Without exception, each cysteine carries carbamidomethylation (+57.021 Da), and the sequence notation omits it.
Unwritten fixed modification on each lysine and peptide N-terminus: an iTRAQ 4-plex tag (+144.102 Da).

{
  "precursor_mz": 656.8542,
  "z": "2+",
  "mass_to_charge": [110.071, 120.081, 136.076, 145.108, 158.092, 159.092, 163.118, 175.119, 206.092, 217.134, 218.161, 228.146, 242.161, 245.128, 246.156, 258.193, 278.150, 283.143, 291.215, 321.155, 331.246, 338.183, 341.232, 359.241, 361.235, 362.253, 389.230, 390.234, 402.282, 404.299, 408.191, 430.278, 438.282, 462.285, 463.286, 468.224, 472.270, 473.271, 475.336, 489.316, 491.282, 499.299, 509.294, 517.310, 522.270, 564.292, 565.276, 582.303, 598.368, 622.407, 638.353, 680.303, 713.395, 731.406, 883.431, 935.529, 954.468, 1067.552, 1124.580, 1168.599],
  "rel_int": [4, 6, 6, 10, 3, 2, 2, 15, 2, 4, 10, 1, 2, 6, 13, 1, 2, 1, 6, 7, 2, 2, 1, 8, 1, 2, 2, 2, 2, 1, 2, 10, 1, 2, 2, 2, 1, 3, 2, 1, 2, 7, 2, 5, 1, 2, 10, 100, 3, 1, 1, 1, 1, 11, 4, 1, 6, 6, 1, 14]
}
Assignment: TLASVDPFYR
Probability: 99%
Calculated monoisotopic mass: 1311.6945 Da; Error: -0.5 ppm; Share of listed intensity explained: 81%; From protein: Stabilizer of axonemal microtubules 4 (Saxo4, Q148A4); Residues: 406-415; Observed mass: 1311.694 Da
Peak annotations:
immonium F: 120.081
immonium Y: 136.076
intact tag: 145.108
y1-NH3: 158.092
y1: 175.119
internal PF-CO: 217.134
a1: 218.161
internal PF: 245.128
b1: 246.156
y2-NH3: 321.155
a2: 331.246
y2: 338.183
b2-H2O: 341.232
b2: 359.241
a3: 402.282
internal PFY: 408.191
b3: 430.278
y3-NH3: 468.224
a4: 489.316
b4-H2O: 499.299
b4: 517.310
y4-H2O: 564.292
y4-NH3: 565.276
y4: 582.303
b5-H2O: 598.368
y5-NH3: 680.303
b6-H2O: 713.395
b6: 731.406
y7: 883.431
y8: 954.468
y9: 1067.552

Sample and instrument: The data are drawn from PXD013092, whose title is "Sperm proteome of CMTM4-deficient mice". Species sampled: Mus musculus. Proteolytic enzyme: trypsin. MS used: Q Exactive.